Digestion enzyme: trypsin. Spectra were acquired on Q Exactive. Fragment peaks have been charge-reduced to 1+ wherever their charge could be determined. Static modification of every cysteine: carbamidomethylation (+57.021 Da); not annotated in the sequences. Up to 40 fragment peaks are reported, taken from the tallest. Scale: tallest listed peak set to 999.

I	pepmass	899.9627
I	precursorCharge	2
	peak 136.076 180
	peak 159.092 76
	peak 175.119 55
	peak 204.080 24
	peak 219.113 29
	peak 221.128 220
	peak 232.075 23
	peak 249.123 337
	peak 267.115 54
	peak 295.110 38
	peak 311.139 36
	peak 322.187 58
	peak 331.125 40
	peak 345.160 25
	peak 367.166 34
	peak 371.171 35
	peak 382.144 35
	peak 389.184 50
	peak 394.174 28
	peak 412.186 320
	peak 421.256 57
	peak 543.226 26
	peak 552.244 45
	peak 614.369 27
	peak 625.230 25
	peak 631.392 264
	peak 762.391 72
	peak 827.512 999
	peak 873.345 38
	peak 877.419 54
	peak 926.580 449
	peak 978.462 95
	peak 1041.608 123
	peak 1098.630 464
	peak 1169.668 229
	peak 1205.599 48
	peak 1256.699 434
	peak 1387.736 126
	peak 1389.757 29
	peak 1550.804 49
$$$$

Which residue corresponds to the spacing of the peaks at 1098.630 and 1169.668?
The separation is 71.038, consistent with alanine (A) at residue mass 71.037.

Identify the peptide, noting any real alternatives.
TFYMSAGDVPVPIVFR
Probability: 99%

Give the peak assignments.
m/z 136.076: Y immonium
m/z 175.119: y1
m/z 221.128: a2
m/z 249.123: b2
m/z 267.115: int. YM-CO
m/z 295.110: int. YM
m/z 311.139: int. FY
m/z 322.187: y2
m/z 331.125: int. SAGD
m/z 382.144: int. YMS
m/z 394.174: b3-H2O
m/z 412.186: b3
m/z 421.256: y3
m/z 543.226: b4
m/z 614.369: y5-NH3
m/z 631.392: y5
m/z 827.512: y7
m/z 873.345: b8
m/z 926.580: y8
m/z 1041.608: y9
m/z 1098.630: y10
m/z 1169.668: y11
m/z 1256.699: y12
m/z 1387.736: y13
m/z 1550.804: y14

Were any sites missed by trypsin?
None present.